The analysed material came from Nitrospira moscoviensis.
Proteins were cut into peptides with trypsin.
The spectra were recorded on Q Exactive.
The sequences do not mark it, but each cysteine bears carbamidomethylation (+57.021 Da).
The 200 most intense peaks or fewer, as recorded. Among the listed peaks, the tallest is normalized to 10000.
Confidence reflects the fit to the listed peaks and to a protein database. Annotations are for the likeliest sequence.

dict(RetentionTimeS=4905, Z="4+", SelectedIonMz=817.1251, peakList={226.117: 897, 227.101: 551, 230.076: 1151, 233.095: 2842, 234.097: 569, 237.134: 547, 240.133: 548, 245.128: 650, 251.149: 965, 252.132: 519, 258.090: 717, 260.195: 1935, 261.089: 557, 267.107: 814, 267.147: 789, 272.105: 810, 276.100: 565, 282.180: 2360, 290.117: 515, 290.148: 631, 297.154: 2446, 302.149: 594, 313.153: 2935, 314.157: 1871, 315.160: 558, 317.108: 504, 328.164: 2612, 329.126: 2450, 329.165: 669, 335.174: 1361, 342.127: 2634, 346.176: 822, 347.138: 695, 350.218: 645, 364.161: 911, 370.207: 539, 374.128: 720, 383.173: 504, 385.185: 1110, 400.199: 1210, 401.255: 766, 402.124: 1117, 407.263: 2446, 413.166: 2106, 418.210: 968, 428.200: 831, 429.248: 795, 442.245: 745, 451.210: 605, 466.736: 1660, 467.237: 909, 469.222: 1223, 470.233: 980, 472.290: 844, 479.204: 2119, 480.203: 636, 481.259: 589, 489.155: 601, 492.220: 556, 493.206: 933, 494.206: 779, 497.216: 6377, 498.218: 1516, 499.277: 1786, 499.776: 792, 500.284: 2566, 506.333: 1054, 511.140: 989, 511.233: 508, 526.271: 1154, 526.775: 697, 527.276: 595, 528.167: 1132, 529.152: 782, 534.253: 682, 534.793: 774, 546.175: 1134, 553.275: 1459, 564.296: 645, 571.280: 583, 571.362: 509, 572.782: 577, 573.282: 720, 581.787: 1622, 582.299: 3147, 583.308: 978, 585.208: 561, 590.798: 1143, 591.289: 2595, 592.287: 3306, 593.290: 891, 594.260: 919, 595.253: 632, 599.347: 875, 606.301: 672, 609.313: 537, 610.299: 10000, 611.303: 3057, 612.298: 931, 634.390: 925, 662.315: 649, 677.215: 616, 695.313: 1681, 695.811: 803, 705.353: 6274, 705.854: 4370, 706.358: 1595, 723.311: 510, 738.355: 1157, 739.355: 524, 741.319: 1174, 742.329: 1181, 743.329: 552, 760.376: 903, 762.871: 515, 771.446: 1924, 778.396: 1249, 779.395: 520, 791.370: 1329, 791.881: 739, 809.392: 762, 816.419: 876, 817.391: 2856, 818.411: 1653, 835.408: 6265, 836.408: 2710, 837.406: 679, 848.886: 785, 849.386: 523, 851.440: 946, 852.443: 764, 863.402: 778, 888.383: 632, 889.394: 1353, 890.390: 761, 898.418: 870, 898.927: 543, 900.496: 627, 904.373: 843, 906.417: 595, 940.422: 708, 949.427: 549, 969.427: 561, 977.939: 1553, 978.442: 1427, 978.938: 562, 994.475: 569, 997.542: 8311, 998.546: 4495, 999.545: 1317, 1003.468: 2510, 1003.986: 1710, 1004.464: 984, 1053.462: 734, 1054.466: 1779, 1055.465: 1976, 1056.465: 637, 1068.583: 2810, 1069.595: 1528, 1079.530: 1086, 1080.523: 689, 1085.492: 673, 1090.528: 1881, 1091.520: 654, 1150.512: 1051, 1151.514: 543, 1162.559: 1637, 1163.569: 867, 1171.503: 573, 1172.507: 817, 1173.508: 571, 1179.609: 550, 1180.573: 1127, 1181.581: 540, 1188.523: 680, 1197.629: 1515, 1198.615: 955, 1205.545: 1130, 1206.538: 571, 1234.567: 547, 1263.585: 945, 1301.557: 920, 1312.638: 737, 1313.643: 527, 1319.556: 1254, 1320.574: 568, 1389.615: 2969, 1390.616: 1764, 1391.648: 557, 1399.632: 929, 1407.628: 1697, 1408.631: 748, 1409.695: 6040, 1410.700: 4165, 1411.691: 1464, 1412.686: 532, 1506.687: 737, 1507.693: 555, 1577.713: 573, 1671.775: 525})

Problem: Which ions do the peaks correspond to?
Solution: 260.195 y2+, 407.263 y3+, 506.333 y4+, 634.390 y5+, 771.446 y6+, 900.496 y7+, 997.542 y8+, 499.277 y8++, 1068.583 y9+, 534.793 y9++, 1197.629 y10+, 1312.638 y11+, 1409.695 y12+, 705.353 y12++, 762.871 y13++, 791.370 y14++, 848.886 y15++, 949.427 y17++, 977.939 y18++, 261.089 b2+, 497.216 b4+, 610.299 b5+, 778.396 b7+, 835.408 b8+, 418.210 b8++, 466.736 b9++, 1079.530 b10+, 1180.573 b11+, 590.798 b11++, 1179.609 y10-H2O+, 940.422 y17-H2O++, 969.427 y18-NH3++, 479.204 b4-H2O+, 592.287 b5-H2O+, 760.376 b7-H2O+, 1162.559 b11-H2O+, 581.787 b11-H2O++, 233.095 a2+, 469.222 a4+, 226.117 internal PAG, 227.101 internal PE, 230.076 internal ND, 237.134 internal VH, 245.128 internal PF, 251.149 internal HI, 258.090 internal MGS-H2O, 267.107 internal EH, 272.105 internal TMG-H2O, 276.100 internal MGS, 282.180 internal IPA, 290.117 internal TMG, 302.149 internal GPF, 317.108 internal SND, 328.164 internal PFT-H2O, 342.127 internal PDE, 346.176 internal PFT, 350.218 internal VHI, 364.161 internal PEH, 374.128 internal GSND, 402.124 internal NDGD, 413.166 internal PDEA, 481.259 internal MVHI, 492.220 internal PEHQ, 591.289 internal PEHQV, 738.355 internal PEHQVF, 234.097 a2+ isotope, 329.165 internal PFT-H2O isotope, 467.237 b9++ isotope, 480.203 b4-H2O+ isotope, 498.218 b4+ isotope, 499.776 y8++ isotope, 593.290 b5-H2O+ isotope, 611.303 b5+ isotope, 705.854 y12++ isotope, 706.358 y12++ 2nd isotope, 739.355 internal PEHQVF isotope, 779.395 b7+ isotope, 836.408 b8+ isotope, 837.406 b8+ 2nd isotope, 849.386 y15++ isotope, 978.442 y18++ isotope, 978.938 y18++ 2nd isotope, 998.546 y8+ isotope, 999.545 y8+ 2nd isotope, 1069.595 y9+ isotope, 1163.569 b11-H2O+ isotope, 1181.581 b11+ isotope, 1313.643 y11+ isotope, 1410.700 y12+ isotope

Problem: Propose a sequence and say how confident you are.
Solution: EMVHIPAGPFTMGSNDGDPDEAPEHQVFLK
Confidence: 0.99